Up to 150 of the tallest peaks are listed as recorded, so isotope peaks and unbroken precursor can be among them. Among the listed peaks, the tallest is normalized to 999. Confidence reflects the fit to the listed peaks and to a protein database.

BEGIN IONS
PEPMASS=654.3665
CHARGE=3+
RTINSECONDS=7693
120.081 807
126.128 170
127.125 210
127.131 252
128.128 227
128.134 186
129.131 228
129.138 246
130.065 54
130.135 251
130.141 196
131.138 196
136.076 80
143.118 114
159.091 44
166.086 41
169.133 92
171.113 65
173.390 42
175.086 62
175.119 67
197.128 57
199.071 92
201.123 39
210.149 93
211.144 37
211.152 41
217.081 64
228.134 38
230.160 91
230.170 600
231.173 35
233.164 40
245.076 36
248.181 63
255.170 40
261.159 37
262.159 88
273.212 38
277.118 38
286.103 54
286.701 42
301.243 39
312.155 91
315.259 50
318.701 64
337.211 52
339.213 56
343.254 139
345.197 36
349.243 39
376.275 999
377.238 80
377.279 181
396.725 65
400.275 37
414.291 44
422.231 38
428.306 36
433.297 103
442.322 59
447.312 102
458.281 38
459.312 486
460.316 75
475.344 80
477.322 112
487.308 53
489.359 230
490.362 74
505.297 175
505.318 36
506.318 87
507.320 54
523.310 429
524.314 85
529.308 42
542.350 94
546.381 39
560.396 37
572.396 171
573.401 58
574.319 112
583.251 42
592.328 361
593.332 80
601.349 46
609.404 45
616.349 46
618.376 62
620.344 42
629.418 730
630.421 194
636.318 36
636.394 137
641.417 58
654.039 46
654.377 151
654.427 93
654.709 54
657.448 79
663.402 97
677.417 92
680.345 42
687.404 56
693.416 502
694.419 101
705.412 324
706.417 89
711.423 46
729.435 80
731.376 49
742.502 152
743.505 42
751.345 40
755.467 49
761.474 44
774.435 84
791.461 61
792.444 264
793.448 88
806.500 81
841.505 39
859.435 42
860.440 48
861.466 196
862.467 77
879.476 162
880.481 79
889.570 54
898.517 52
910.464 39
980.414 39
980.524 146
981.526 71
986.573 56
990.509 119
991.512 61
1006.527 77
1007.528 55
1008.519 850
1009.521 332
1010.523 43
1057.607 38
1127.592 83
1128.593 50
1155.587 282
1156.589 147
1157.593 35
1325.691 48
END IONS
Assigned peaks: 376.275 (y1); 1008.519 (b7); 120.081 (imm(F)); 629.418 (y4-CH4SO); 230.170 (cleaved tag); 693.416 (y4); 459.312 (y2-CH4SO); 523.310 (y2); 592.328 (b3); 1009.521 (b7 M+1); 705.412 (b4); 1155.587 (b8); 792.444 (b5); 127.131 (tag reporter); 130.135 (tag reporter); 129.138 (tag reporter); 129.131 (tag reporter); 128.128 (tag reporter); 127.125 (tag reporter); 861.466 (b6-H2O); 131.138 (tag reporter); 130.141 (tag reporter); 630.421 (y4-CH4SO M+1); 128.134 (tag reporter); 377.279 (y1 M+1); 505.297 (b2); 572.396 (y3-CH4SO); 126.128 (tag reporter); 879.476 (b6); 742.502 (y5-CH4SO); 1156.589 (b8 M+1); 980.524 (a7); 636.394 (y3); 990.509 (b7-H2O); 143.118 (internal-LG-CO); 574.319 (b3-H2O); 694.419 (y4 M+1); 677.417 (a4); 199.071 (internal-SE-H2O); 230.160 (y2-CH4SO++); 706.417 (b4 M+1); 262.159 (y2++); 793.448 (b5 M+1); 524.314 (y2 M+1); 774.435 (b5-H2O); 1127.592 (a8); 806.500 (y5); 377.238 (b1); 593.332 (b3 M+1); 880.481 (b6 M+1); 862.467 (b6-H2O M+1); 460.316 (y2-CH4SO M+1); 981.526 (a7 M+1); 171.113 (internal-LG); 217.081 (internal-SE); 318.701 (y3++); 991.512 (b7-H2O M+1); 573.401 (y3-CH4SO M+1); 687.404 (b4-H2O); 889.570 (y6-CH4SO); 1128.593 (a8 M+1); 1325.691 (b10); 1010.523 (b7 M+2); 743.505 (y5-CH4SO M+1); 286.701 (y3-CH4SO++); 233.164 (internal-FL-CO); 201.123 (internal-SI); 349.243 (a1); 277.118 (internal-EF); 261.159 (internal-FL); 1157.593 (b8 M+2); 231.173 (cleaved tag M+1)
Putative peptide: [TMT6plex]-FQSISSEFLGLM[Oxidation]K[TMT6plex]
Confidence: confident, 99%
PTMs: a TMT 6/10/11-plex tag on the N-terminus, oxidation on M12 and a TMT 6/10/11-plex tag on K13
Chemical formula: C84[13C]8H147N17[15N]2O25S
Precursor error: +1.6 ppm
From protein: Dynein heavy chain, cytoplasmic (Dhc64C, P37276)
Residues: 1558-1570
Observed mass: 1960.078 Da

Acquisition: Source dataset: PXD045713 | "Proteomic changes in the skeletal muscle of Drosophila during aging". Origin (species): Drosophila melanogaster. The sample: run type: fraction series; strain: w1118; material: thorax (skeletal muscle), male; mixed conditions: age 1 week and 8 weeks; fraction: 14. The protein sample was treated with trypsin for digestion. Fragmentation was carried out by HCD, with Orbitrap Fusion as the instrument.